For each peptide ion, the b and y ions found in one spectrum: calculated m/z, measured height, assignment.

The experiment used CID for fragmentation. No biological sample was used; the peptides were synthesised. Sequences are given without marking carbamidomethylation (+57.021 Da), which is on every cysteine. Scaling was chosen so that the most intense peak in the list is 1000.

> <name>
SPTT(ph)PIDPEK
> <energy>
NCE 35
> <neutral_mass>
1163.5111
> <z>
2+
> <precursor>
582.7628
|| m/z (Th) || Rel. Int. || assignment ||
|| 373.208 || 1000 || y(3) ||
|| 792.318 || 770 || b(7) ||
|| 698.372 || 670 || y(6) ||
|| 564.207 || 400 || b(5) ||
|| 488.235 || 380 || y(4) ||
|| 539.247 || 220 || y(9)^2 ||
|| 467.154 || 130 || b(4) ||
|| 677.291 || 110 || b(6) ||
|| 490.720 || 90 || y(8)^2 ||
|| 980.434 || 80 || y(8) ||
|| 1018.413 || 70 || b(9) ||
|| 185.092 || 50 || b(2) ||
|| 879.386 || 50 || y(7) ||
|| 286.140 || 40 || b(3) ||
|| 349.690 || 40 || y(6)^2 ||
|| 440.197 || 40 || y(7)^2 ||
|| 601.319 || 30 || y(5) ||
|| 276.155 || 20 || y(2) ||
|| 889.370 || 20 || b(8) ||
//

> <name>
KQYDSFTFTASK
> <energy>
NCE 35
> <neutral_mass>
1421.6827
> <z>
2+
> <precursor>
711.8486
|| m/z (Th) || Rel. Int. || assignment ||
|| 1166.536 || 1000 || y(10) ||
|| 1294.595 || 710 || y(11) ||
|| 638.796 || 690 || b(11)^2 ||
|| 888.446 || 620 || y(8) ||
|| 1003.473 || 350 || y(9) ||
|| 535.251 || 290 || b(4) ||
|| 654.346 || 200 || y(6) ||
|| 1189.552 || 180 || b(10) ||
|| 1276.584 || 170 || b(11) ||
|| 553.298 || 140 || y(5) ||
|| 801.414 || 130 || y(7) ||
|| 406.230 || 120 || y(4) ||
|| 647.801 || 110 || y(11)^2 ||
|| 1017.468 || 90 || b(8) ||
|| 1118.515 || 90 || b(9) ||
|| 870.399 || 70 || b(7) ||
|| 305.182 || 60 || y(3) ||
|| 769.352 || 60 || b(6) ||
|| 234.145 || 50 || y(2) ||
|| 257.161 || 40 || b(2) ||
|| 420.224 || 40 || b(3) ||
|| 622.283 || 30 || b(5) ||
|| 559.761 || 20 || b(9)^2 ||
//

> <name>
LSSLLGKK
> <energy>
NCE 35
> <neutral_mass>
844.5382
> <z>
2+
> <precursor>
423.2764
|| m/z (Th) || Rel. Int. || assignment ||
|| 645.429 || 1000 || y(6) ||
|| 732.461 || 510 || y(7) ||
|| 366.734 || 340 || y(7)^2 ||
|| 201.123 || 330 || b(2) ||
|| 445.313 || 290 || y(4) ||
|| 332.229 || 260 || y(3) ||
|| 323.218 || 190 || y(6)^2 ||
|| 558.397 || 170 || y(5) ||
|| 147.113 || 150 || y(1) ||
|| 514.324 || 110 || b(5) ||
|| 401.239 || 100 || b(4) ||
|| 699.440 || 70 || b(7) ||
|| 288.155 || 50 || b(3) ||
|| 571.345 || 30 || b(6) ||
|| 275.208 || 10 || y(2) ||
|| 279.702 || 10 || y(5)^2 ||
//